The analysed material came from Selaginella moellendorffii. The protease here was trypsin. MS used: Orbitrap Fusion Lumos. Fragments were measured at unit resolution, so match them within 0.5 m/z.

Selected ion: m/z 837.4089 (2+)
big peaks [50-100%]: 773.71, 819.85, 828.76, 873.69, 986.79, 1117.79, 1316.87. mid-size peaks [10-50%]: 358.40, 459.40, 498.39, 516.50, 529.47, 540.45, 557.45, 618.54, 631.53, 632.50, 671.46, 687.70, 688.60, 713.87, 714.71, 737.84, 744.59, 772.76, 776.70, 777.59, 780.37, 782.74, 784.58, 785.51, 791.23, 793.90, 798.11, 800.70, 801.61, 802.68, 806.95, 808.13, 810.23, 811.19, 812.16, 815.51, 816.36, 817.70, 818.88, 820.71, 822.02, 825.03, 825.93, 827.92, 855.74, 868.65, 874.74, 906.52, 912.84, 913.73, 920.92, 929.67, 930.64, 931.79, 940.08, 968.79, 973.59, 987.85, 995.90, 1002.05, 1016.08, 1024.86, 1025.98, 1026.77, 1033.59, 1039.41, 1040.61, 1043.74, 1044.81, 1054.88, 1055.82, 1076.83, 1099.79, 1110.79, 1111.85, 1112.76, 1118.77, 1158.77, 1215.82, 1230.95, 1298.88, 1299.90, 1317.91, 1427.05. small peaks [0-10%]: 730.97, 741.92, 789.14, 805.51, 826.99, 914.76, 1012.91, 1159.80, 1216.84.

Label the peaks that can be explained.
358.40 → y(3)
459.40 → y(4)
516.50 → y(5)
631.53 → y(6)
744.59 → y(7)
873.69 → y(8)
986.79 → y(9)
1117.79 → y(10)
1230.95 → y(11)
557.45 → b(5)
688.60 → b(6)
801.61 → b(7)
930.64 → b(8)
1043.74 → b(9)
1158.77 → b(10)
1215.82 → b(11)
1316.87 → b(12)
1099.79 → y(10)-H2O
540.45 → b(5)-NH3
671.46 → b(6)-NH3
784.58 → b(7)-NH3
1298.88 → b(12)-H2O
529.47 → a(5)
828.76 → precursor-H2O++
632.50 → y(6) iso1
785.51 → b(7)-NH3 iso1
802.68 → b(7) iso1
874.74 → y(8) iso1
931.79 → b(8) iso1
987.85 → y(9) iso1
1044.81 → b(9) iso1
1118.77 → y(10) iso1
1159.80 → b(10) iso1
1216.84 → b(11) iso1
1317.91 → b(12) iso1

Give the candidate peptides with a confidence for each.
DVDNIMLELDGTPNK 99%

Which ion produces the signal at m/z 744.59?
That's y(7) at m/z 744.59, in other words the last 7 residues (LDGTPNK), charge 1+.

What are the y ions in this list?
y3, y4, y5, y6, y7, y8, y9, y10 and y11.